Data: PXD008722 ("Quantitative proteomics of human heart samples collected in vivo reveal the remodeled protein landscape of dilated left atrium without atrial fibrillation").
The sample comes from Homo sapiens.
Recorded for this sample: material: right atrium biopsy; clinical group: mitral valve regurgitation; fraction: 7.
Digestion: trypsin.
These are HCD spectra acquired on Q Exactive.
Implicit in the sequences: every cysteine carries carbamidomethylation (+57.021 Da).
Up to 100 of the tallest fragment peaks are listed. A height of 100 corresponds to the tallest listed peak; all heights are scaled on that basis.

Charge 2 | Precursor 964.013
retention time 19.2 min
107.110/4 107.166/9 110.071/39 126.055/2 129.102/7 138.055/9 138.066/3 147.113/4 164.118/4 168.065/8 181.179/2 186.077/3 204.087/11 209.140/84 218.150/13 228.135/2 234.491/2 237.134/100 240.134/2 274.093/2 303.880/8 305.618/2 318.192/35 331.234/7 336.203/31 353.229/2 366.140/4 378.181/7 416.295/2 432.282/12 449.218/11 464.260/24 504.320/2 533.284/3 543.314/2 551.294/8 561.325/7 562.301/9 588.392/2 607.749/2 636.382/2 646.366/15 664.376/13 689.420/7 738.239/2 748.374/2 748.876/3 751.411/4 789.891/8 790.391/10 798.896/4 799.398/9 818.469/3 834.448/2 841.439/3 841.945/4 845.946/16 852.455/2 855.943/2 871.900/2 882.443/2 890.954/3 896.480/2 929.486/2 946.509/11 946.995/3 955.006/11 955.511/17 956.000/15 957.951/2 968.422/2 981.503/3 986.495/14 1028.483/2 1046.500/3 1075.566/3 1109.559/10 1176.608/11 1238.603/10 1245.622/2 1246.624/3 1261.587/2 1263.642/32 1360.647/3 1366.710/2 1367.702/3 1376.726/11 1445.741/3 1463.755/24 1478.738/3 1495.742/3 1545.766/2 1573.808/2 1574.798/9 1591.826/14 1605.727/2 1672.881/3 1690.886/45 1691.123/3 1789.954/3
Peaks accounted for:
b2+ 237.134
a2+ 209.140
y15+ 1690.886
imm H 110.071
b3-H2O+ 318.192
y11+ 1263.642
b3+ 336.203
y13+ 1463.755
b4+ 464.260
precursor-H2O++ iso1 955.511
y15++ 845.946
b6-H2O+ 646.366
y14+ 1591.826
y2+ 218.150
b6+ 664.376
y4+ 432.282
precursor-H2O++ 955.006
y12+ 1376.726
y10+ 1176.608
b11+ 1238.603
b10+ 1109.559
b14-NH3++ 790.391
y14-NH3+ 1574.798
b14-H2O++ 789.891
b5+ 551.294
y6+ 689.420
y3+ 331.234
y1-H2O+ 129.102
y5+ 561.325
b14++ 798.896
b7+ 751.411
y1+ 147.113
y16+ 1789.954
b16++ 890.954
y7+ 818.469
b13++ iso1 748.876
y13-H2O+ 1445.741
b5-H2O+ 533.284
b9+ 981.503
y9+ 1075.566
y11-NH3+ 1246.624
b13+ 1495.742
y15-H2O+ 1672.881
b13++ 748.374
y14-H2O+ 1573.808
b16-NH3++ 882.443
y11-H2O+ 1245.622
a6+ 636.382
b8-H2O+ 834.448
b8+ 852.455
internal-VQ 228.135
y5-H2O+ 543.314
y8-NH3+ 929.486
Sequence: HVVQSISTQ(deam)QEKETIAK
Estimated probability: 98%
Calculated monoisotopic mass: 1926.0058 Da
Intensity explained: 77%
Organism: Homo sapiens